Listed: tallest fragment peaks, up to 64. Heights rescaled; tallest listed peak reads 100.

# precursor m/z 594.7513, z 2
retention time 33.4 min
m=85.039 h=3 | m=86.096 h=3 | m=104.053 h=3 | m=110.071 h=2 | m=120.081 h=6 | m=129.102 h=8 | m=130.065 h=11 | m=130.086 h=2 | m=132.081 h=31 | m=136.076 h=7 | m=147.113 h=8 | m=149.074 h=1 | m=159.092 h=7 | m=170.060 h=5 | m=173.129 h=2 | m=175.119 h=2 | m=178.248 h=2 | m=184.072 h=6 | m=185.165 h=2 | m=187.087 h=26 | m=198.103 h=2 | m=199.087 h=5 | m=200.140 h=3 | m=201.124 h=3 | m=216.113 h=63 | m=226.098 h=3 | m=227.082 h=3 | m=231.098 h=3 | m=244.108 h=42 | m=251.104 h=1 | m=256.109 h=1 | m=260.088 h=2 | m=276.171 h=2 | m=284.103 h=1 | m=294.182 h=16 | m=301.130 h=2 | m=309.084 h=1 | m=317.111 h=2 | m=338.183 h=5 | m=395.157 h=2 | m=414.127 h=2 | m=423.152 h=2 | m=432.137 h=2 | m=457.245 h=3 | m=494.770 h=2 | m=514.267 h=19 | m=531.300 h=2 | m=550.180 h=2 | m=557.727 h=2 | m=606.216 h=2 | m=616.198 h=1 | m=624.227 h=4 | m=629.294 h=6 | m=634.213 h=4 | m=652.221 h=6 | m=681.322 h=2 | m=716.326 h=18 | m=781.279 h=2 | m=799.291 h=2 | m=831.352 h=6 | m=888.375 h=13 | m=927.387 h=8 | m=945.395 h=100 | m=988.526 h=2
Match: GWGGDSDGYFK
Estimated confidence: confident
Could also be: none in contention
Modified residues: none | Precursor error: -0.3 ppm | Share of listed intensity explained: 68% | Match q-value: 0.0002 | Observed mass: 1187.488 Da | Cleavage: one end was not made by the enzyme | Order not shown by the fragments: G1-W2
What each peak is: 147.113 is y1, 294.182 is y2, 457.245 is y3, 514.267 is y4, 629.294 is y5, 716.326 is y6, 831.352 is y7, 888.375 is y8, 945.395 is y9, 244.108 is b2, 301.130 is b3, 129.102 is y1-H2O, 130.086 is y1-NH3, 276.171 is y2-H2O, 927.387 is y9-H2O, 557.727 is y10-NH3(2+), 226.098 is b2-H2O, 216.113 is a2, 260.088 is int. GDS, 317.111 is int. GGDS, 423.152 is int. SDGY, 120.081 is immonium F, 136.076 is immonium Y, 159.092 is immonium W

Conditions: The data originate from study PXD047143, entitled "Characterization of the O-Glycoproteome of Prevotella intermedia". Sample from Prevotella intermedia ATCC 25611 = DSM 20706. Protein digestion was performed with trypsin. The mass spectrometer was Orbitrap Fusion Lumos.